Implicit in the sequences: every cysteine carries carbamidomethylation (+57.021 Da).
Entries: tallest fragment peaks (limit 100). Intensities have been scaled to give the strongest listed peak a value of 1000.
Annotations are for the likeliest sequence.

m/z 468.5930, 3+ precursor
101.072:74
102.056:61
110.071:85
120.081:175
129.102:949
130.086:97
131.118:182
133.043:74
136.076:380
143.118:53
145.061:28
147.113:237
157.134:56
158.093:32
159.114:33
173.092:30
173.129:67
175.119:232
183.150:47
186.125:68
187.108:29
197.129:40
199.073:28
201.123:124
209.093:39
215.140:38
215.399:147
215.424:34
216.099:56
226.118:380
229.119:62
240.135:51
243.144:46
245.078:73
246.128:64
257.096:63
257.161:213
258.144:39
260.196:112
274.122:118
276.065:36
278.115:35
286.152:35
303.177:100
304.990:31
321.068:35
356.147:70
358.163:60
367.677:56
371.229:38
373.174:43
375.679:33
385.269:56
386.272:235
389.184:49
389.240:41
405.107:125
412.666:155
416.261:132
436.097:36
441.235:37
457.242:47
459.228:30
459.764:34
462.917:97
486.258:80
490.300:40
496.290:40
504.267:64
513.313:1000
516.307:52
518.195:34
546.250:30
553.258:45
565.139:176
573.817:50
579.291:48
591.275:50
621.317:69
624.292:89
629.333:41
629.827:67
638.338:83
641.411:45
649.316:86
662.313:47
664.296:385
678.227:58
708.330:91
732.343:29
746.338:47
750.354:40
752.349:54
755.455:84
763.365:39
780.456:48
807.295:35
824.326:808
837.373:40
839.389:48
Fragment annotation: [(101.072, "imm Q"), (102.056, "imm E"), (136.076, "imm Y"), (158.093, "y1-NH3"), (175.119, "y1"), (240.135, "b2-H2O"), (257.161, "y4²⁺"), (258.144, "b2"), (286.152, "y2-NH3"), (303.177, "y2"), (356.147, "b3-NH3"), (358.163, "internal EDL"), (373.174, "b3"), (416.261, "y3"), (459.764, "y7²⁺"), (462.917, "prec-NH3³⁺"), (486.258, "b4"), (496.290, "y4-NH3"), (513.313, "y4"), (516.307, "y8²⁺"), (573.817, "y9²⁺"), (629.333, "y10-H2O²⁺"), (629.827, "y10-NH3²⁺"), (638.338, "y10²⁺"), (641.411, "y5"), (649.316, "b5"), (746.338, "b6-NH3"), (755.455, "y6"), (763.365, "b6")]
Candidate peptides:
- KEDLYNKPIQR: 0.99
Mods: none
Elemental formula: C62H102N18O19
Mass error: +0.2 ppm
Matched intensity: 32%
Cleavages seen: 10 of 10
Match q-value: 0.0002

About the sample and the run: Proteins were cut into peptides with trypsin. Spectra from Q Exactive HF-X, fragmentation method HCD.